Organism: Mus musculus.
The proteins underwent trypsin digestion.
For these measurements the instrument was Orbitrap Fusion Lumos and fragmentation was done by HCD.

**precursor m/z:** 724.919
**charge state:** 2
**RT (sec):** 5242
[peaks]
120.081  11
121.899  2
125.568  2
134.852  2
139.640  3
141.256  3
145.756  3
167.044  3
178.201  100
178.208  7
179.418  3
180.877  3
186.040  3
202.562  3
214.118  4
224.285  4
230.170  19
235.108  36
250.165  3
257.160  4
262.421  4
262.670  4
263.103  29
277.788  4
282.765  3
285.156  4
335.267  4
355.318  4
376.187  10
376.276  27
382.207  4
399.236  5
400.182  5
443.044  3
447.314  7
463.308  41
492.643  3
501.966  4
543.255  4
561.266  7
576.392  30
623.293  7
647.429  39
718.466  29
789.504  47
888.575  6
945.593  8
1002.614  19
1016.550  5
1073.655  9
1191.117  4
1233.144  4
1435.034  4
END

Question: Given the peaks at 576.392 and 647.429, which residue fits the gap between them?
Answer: Gap: 71.037 | Match: alanine (A) | Residue mass: 71.037

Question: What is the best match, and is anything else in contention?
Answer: DFLAGGVAAAISK(tmt)
Certainty: 0.99

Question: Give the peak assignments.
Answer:
376.276  y1
463.308  y2
576.392  y3
647.429  y4
718.466  y5
789.504  y6
888.575  y7
945.593  y8
1002.614  y9
1073.655  y10
263.103  b2
376.187  b3
561.266  b6
543.255  b6-H2O
235.108  a2
214.118  internal-GGV
285.156  internal-AGGV
120.081  immonium F
230.170  whole tag